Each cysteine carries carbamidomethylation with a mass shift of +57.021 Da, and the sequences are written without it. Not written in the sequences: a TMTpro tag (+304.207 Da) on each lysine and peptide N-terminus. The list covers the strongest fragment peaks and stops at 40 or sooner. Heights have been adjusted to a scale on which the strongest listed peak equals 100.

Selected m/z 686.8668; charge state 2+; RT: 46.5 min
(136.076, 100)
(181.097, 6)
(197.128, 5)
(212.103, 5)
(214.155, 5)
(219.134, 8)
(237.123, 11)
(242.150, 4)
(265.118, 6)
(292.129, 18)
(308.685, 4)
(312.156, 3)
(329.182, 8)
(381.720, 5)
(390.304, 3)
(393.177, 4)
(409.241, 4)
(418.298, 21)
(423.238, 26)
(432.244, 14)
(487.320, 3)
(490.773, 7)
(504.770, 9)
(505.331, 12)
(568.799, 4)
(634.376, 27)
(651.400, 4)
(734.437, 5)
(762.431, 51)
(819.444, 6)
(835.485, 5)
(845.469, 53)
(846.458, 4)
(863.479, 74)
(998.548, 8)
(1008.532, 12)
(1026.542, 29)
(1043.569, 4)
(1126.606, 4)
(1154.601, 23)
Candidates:
- ISEQTYQLS (near certain, 99%)
Elemental formula: C54[13C]7H98N12[15N]2O21; Theoretical neutral mass: 1371.7207 Da; Bond coverage: 7 of 8; Protein match: Syntaxin-binding protein 1 (Stxbp1, O08599); Taxon: Mus musculus; Specificity: one end was not made by the enzyme
Peaks accounted for: 219.13 y2; 418.30 b1; 505.33 b2; 634.38 b3; 762.43 b4; 863.48 b5; 1026.54 b6; 1154.60 b7; 329.18 y3-18; 487.32 b2-18; 845.47 b5-18; 846.46 b5-17; 1008.53 b6-18; 390.30 a1; 734.44 a4; 835.49 a5; 998.55 a6; 1126.61 a7; 214.16 internal-QL-28; 237.12 internal-TY-28; 242.15 internal-QL; 265.12 internal-TY; 292.13 internal-YQ; 393.18 internal-QTY; 136.08 imm Y

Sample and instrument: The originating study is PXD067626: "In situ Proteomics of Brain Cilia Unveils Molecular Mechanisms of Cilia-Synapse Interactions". This sample is of Mus musculus origin. The sample: extract: streptavidin-enriched biotinylated proteins; fraction: fraction 4. Proteolytic enzyme: trypsin. Fragmentation method: HCD.